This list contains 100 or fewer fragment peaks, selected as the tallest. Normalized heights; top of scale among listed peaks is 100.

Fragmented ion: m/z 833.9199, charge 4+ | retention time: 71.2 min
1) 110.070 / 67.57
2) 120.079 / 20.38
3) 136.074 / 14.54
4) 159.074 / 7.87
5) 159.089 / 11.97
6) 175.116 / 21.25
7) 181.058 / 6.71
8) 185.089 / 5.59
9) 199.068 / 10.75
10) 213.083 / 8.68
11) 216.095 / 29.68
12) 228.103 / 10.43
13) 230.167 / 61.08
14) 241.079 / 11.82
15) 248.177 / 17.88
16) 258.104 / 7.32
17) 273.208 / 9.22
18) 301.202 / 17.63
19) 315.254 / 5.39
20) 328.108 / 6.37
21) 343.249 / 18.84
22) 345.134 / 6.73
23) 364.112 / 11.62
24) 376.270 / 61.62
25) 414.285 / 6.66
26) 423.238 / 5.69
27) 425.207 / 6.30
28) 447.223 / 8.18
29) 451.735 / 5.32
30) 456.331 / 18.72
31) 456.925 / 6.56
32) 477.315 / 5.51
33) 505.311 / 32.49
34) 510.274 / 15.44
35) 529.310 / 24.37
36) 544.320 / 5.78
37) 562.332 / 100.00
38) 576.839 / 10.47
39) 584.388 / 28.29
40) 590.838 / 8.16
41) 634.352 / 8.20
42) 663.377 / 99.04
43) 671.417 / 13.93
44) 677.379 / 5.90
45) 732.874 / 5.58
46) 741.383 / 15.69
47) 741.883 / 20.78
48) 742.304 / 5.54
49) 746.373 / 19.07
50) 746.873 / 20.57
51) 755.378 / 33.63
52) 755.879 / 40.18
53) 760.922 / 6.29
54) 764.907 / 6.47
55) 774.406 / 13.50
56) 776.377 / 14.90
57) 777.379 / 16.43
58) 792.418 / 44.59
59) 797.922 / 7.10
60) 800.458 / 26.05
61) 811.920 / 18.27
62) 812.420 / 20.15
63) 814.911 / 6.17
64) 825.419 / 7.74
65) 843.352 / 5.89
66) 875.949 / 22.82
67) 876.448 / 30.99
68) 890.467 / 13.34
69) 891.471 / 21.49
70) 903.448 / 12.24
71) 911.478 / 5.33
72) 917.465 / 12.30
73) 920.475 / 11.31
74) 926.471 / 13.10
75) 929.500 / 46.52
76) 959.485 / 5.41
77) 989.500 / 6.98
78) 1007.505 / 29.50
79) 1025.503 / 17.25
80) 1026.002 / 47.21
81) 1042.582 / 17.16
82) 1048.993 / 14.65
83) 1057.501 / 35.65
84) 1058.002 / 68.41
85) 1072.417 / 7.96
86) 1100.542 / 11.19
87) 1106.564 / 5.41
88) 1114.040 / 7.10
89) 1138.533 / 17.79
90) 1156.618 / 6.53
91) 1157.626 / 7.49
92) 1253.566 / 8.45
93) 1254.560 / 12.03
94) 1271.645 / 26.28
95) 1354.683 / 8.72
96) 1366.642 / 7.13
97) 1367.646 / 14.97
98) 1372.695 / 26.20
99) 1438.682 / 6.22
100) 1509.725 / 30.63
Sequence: [TMT6plex]-LIQSEEINDTHIQTM[Oxidation]DLVSQETGEK[TMT6plex]
ID confidence: 99%
Monoisotopic mass: 3331.6859 Da; Measured neutral mass: 3331.650 Da
Interpreted peaks:
110.070 imm(H)
159.074 internal TG
216.095 internal QS
230.167 tag ion
258.104 internal QE
315.254 a(1)
343.249 b(1)
345.134 internal QSE
364.112 internal TM[Oxidation]D
376.270 y(1)
451.735 y(6)-H2O(2+)
456.331 b(2)
505.311 y(2)
544.320 y(3)-H2O
562.332 y(3)
584.388 b(3)
663.377 y(4)
671.417 b(4)
746.373 b(11)-H2O(2+)
746.873 b(11)-NH3(2+)
755.378 b(11)(2+)
755.879 b(11)(2+) M+1
774.406 y(5)-H2O
792.418 y(5)
800.458 b(5)
811.920 b(12)(2+)
812.420 b(12)(2+) M+1
875.949 b(13)(2+)
876.448 b(13)(2+) M+1
903.448 y(6)-NH3
917.465 b(14)-H2O(2+)
920.475 y(6)
926.471 b(14)(2+)
929.500 b(6)
989.500 y(7)-H2O
1007.505 y(7)
1042.582 b(7)
1048.993 b(16)-NH3(2+)
1057.501 b(16)(2+)
1058.002 b(16)(2+) M+1
1106.564 y(8)
1114.040 b(17)(2+)
1156.618 b(8)
1157.626 b(8) M+1
1271.645 b(9)
1354.683 b(10)-H2O
1372.695 b(10)

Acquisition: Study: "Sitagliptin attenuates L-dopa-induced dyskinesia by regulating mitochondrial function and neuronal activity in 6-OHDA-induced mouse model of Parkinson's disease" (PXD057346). Species of origin: Mus musculus. Conditions of this sample: run type: fraction series; material: striatum; mixed conditions: vehicle + L-dopa and sitagliptin + L-dopa; fraction: fraction 11. The digest was prepared with trypsin. Peptides were fragmented with HCD and the spectra were recorded on Orbitrap Exploris 240.